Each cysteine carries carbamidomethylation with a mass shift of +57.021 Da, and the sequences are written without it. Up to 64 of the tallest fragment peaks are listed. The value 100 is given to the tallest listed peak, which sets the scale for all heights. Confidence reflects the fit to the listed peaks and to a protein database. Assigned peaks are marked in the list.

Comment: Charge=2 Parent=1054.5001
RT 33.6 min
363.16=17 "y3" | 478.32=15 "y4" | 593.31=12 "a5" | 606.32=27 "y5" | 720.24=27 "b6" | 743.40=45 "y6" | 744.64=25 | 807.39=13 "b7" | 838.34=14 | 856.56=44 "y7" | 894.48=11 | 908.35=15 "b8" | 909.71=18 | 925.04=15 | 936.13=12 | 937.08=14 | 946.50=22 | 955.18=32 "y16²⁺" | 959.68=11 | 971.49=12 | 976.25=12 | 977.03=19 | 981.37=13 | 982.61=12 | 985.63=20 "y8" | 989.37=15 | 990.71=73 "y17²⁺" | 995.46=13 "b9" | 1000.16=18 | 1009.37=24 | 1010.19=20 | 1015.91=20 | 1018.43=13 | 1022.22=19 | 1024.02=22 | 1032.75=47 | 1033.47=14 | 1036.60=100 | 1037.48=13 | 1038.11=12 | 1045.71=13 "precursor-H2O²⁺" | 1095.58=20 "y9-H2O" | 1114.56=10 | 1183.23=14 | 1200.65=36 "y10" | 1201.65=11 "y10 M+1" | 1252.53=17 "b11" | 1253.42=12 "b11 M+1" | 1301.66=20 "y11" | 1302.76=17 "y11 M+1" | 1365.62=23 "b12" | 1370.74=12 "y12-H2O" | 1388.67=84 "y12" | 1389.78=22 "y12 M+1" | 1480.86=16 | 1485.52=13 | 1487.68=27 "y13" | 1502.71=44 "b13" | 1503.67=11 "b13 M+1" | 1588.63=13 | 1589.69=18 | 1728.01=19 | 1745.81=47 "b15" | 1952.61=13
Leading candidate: KACCTVSTSQELHKDTSR (99%)
Mods: only the fixed ones | Monoisotopic mass: 2106.9786 Da | Mass error: +3.3 ppm | Matched intensity: 54% | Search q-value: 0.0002

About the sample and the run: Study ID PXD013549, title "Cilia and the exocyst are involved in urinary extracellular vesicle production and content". The biological source of the sample is Canis lupus familiaris. Conditions of this sample: strain: MDCK; material: extracellular vesicles from conditioned medium; medium: MEM with 5% exosome-depleted FBS; extract: ultracentrifugation pellet, tryptic digest. Digestion enzyme: trypsin. Instrument for these spectra: LTQ Orbitrap Elite. Low-resolution MS/MS; allow 0.5 m/z on fragment masses.